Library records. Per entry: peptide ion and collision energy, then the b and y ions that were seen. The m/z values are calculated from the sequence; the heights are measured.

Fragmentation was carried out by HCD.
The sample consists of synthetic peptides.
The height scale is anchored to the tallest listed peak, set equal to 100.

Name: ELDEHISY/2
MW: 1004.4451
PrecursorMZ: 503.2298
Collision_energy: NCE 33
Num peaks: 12
182.081 100 y_1
243.134 17 b_2
269.113 42 y_2
438.709 1 y_7^2
487.203 1 b_4
519.256 12 y_4
624.262 10 b_5
648.299 7 y_5
737.346 3 b_6
763.326 26 y_6
824.378 2 b_7
876.410 2 y_7

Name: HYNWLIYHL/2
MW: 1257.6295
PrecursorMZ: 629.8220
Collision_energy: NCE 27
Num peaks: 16
132.102 3 y_1
269.161 86 y_2
301.130 84 b_2
414.214 15 b_6^2
415.172 8 b_3
432.224 48 y_3
545.308 18 y_4
564.275 76 b_8^2
601.252 14 b_4
658.392 9 y_5
714.336 31 b_5
827.420 73 b_6
844.472 15 y_6
958.515 60 y_7
990.483 100 b_7
1121.578 55 y_8

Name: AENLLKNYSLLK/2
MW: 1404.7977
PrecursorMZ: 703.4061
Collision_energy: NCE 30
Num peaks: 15
147.113 35 y_1
201.087 71 b_2
260.197 21 y_2
373.281 9 y_3
460.313 23 y_4
603.366 100 y_10^2
623.376 16 y_5
667.888 8 y_11^2
669.393 15 b_6
737.419 77 y_6
783.436 8 b_7
946.499 12 b_8
1146.615 6 b_10
1205.725 26 y_10
1259.699 14 b_11

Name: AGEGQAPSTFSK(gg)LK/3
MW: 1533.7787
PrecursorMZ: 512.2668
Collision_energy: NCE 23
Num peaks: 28
129.066 29 b_2
147.113 9 y_1
258.108 21 b_3
260.197 14 y_2
295.187 8 y_4^2
315.130 13 b_4
368.721 29 y_5^2
419.245 14 y_6^2
443.188 29 b_5
462.761 2 y_7^2
511.287 100 y_8^2
514.226 40 b_6
546.806 57 y_9^2
589.367 93 y_4
610.835 6 y_10^2
611.278 2 b_7
638.302 2 b_12^2
639.346 50 y_11^2
698.310 12 b_8
703.867 32 y_12^2
732.378 48 y_13^2
736.435 51 y_5
799.358 23 b_9
837.483 18 y_6
924.515 15 y_7
946.427 4 b_10
1021.568 28 y_8
1092.605 5 y_9